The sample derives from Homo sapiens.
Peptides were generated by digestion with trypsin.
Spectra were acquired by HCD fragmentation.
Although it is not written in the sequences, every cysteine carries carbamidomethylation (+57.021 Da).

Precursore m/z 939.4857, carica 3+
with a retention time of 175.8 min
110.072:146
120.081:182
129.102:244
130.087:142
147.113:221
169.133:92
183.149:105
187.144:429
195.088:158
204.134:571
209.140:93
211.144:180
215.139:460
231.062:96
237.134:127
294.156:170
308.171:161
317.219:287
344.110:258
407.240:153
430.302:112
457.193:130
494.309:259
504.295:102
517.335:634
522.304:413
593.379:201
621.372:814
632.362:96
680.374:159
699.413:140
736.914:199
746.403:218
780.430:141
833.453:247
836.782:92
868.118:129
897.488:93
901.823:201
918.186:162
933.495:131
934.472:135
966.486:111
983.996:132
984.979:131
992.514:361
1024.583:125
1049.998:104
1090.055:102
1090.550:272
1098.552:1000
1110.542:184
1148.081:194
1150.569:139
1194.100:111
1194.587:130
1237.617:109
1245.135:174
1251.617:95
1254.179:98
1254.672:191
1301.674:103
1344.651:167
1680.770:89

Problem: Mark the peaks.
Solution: 110.07 = immonium H; 120.08 = immonium F; 129.10 = y1-H2O; 130.09 = y1-NH3; 147.11 = y1; 187.14 = a2; 195.09 = GH internal; 204.13 = y2; 209.14 = HV-CO internal; 215.14 = b2; 237.13 = HV internal; 294.16 = GHV internal; 308.17 = y6-NH3(2+); 317.22 = y3; 407.24 = IGHV internal; 430.30 = y4; 494.31 = a5; 504.30 = b5-H2O; 517.34 = y5; 522.30 = b5; 593.38 = a6; 621.37 = b6; 632.36 = y6; 680.37 = b12(2+); 736.91 = b13(2+); 746.40 = y8; 780.43 = b14(2+); 833.45 = b8; 868.12 = y25(3+); 933.50 = precursor-H2O(3+); 966.49 = y10; 984.00 = y19-NH3(2+); 992.51 = y19(2+); 1098.55 = y21(2+); 1110.54 = y12; 1148.08 = y22(2+); 1150.57 = b22(2+); 1245.14 = y24(2+); 1301.67 = y25(2+); 1344.65 = y14

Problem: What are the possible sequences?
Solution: TLIGHVPDQREIISFGSGYGGN(deam)SLLGK
How sure: good